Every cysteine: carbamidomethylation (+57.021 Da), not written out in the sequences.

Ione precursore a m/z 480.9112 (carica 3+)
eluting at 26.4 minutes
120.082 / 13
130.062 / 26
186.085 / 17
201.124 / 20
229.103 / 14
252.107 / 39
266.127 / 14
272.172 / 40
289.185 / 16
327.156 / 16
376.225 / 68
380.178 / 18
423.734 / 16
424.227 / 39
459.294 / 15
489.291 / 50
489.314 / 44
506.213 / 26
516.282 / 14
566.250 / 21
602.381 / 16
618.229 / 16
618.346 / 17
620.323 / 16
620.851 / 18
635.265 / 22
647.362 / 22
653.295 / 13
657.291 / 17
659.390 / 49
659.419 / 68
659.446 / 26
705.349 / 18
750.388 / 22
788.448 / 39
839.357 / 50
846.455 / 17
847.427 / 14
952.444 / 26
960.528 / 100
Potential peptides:
1. NHQWSEGLISAAK: 99%
Modified residues: none
Formula: C63H97N19O20
Theoretical neutral mass: 1439.7157 Da
Explained intensity: 40%
Bond coverage: 8 of 12
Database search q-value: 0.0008
Neutral mass: 1439.712 Da
Order not fixed by the main ion series: N1-H2, Q3-W4, A11-K13
Peak labels: 376.225 -> y4+, 659.419 -> y7+, 839.357 -> b7+, 489.314 -> y5+, 252.107 -> b2+, 788.448 -> y8+, 952.444 -> b8+, 635.265 -> b5-H2O+, 566.250 -> b4+, 201.124 -> y2-NH3+, 289.185 -> y3+, 602.381 -> y6+, 653.295 -> b5+

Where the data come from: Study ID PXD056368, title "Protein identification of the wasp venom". Venom sacs from female wasps homogenised in ammonium bicarbonate, acetone-precipitated, reduced and alkylated, separated by SDS-PAGE, in-gel trypsin digestion; nanoLC (Eksigent ultra2D) on a TripleTOF 5600 with Nanospray III source. The sample: organism: Vespa mandarinia; material: venom sac (female wasp); extract: acetone-precipitated protein, SDS-PAGE in-gel tryptic digest. The peptides result from digestion with trypsin. Instrument: TripleTOF 5600+.